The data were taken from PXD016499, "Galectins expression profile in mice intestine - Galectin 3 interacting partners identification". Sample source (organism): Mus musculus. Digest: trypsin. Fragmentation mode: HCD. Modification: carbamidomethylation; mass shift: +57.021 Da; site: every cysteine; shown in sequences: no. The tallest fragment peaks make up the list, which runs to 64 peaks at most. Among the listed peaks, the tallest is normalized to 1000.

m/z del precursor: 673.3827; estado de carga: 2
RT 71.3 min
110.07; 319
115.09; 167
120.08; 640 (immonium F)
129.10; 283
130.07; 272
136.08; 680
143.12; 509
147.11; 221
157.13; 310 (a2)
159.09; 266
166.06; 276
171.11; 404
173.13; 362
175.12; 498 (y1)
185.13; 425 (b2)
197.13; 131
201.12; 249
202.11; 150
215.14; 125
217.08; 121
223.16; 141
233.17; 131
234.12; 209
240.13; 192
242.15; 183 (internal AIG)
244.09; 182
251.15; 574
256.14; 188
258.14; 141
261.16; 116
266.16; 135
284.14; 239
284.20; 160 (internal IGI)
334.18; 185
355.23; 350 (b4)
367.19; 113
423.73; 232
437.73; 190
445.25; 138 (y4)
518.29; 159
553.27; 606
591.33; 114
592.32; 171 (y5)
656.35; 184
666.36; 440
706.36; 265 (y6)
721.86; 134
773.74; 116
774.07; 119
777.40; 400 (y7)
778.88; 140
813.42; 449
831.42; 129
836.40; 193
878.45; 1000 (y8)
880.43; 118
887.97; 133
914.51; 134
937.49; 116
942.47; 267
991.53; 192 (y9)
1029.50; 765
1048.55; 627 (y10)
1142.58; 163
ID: LAIGITANFVNGR
Confidence: 0.99
Mods: none; Formula: C60H100N18O17; Mass error: -0.4 ppm; Bond coverage: 9 of 12; Neutral mass: 1344.751 Da; Order not fixed by the main ion series: L1-A2, V10-G12
Probably mixed in: IHKPDPWLSEFLSQYR (3+), giving 251.15 [b2], 553.27 [y4], 591.33 [b5], 666.36 [y5], 813.42 [y6], 942.47 [y7], 1029.50 [y8], 1142.58 [y9]